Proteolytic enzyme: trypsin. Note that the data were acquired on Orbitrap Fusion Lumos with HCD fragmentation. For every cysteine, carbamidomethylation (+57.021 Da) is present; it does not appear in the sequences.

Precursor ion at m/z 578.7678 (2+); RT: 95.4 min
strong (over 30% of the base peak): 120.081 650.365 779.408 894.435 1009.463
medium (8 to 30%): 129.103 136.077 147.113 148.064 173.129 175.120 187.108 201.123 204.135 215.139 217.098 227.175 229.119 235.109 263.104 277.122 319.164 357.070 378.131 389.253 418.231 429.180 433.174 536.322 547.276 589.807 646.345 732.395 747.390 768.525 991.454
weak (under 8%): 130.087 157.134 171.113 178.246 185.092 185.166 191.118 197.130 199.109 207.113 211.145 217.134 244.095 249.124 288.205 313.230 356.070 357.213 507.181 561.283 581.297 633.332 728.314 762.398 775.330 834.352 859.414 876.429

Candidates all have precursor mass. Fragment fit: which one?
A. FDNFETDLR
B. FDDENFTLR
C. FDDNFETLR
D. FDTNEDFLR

The peptide is FDDENFTLR (B). How many b and y ions match? 6 for A, 10 for B, 8 for C and 5 for D.

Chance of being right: 0.99
Interpreted peaks: 120.081 = imm(F), 175.120 = y1, 197.130 = int TL-H2O, 215.139 = int TL, 235.109 = a2, 244.095 = int EN, 249.124 = int FT, 263.104 = b2, 288.205 = y2, 378.131 = b3, 389.253 = y3, 536.322 = y4, 633.332 = y5-NH3, 650.365 = y5, 779.408 = y6, 876.429 = y7-H2O, 894.435 = y7, 991.454 = y8-H2O, 1009.463 = y8